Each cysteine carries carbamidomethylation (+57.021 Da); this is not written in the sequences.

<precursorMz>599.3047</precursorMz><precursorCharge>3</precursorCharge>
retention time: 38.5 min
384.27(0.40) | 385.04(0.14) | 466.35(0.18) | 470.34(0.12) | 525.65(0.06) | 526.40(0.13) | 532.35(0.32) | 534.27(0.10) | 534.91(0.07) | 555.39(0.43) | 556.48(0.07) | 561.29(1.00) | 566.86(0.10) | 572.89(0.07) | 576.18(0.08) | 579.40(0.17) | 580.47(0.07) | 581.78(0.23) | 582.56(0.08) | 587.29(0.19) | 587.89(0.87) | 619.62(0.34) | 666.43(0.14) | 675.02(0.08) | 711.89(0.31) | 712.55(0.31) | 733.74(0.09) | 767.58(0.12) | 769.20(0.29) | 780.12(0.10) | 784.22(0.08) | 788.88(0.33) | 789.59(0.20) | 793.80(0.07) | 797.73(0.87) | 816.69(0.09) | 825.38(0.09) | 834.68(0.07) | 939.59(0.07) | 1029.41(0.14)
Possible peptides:
1) DSGNGQGLKGDTSLYRK: 99%
Modified residues: none
Backbone bonds with an ion: 11 of 16
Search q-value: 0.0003
From protein: Phytase-like domain-containing protein (E0H31_32010, A0A8G2IVV1)
Residues: 346-362
Taxon: Rhizobium leguminosarum
Neutral mass: 1794.892 Da
Matched peaks: y6++ at 384.27; y3 at 466.35; y8++ at 470.34; y15+++ at 532.35; y9++ at 534.27; y16+++ or y4-H2O at 561.29; y4 at 579.40; y4 M+1 at 580.47; y11++ at 619.62; y5 at 666.43; y13++ at 711.89; y6 at 767.58; y14++ at 769.20; y15++ at 797.73; b16++ at 825.38; y8 at 939.59; b11 at 1029.41

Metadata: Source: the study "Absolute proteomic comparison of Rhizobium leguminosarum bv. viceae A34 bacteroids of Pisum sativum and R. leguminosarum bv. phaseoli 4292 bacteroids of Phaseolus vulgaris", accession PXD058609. Sample details: material: root nodule bacteroids. The digestion used trypsin. Fragment spectra were generated by CID and measured on LTQ Orbitrap. Low-resolution MS/MS; allow 0.5 m/z on fragment masses.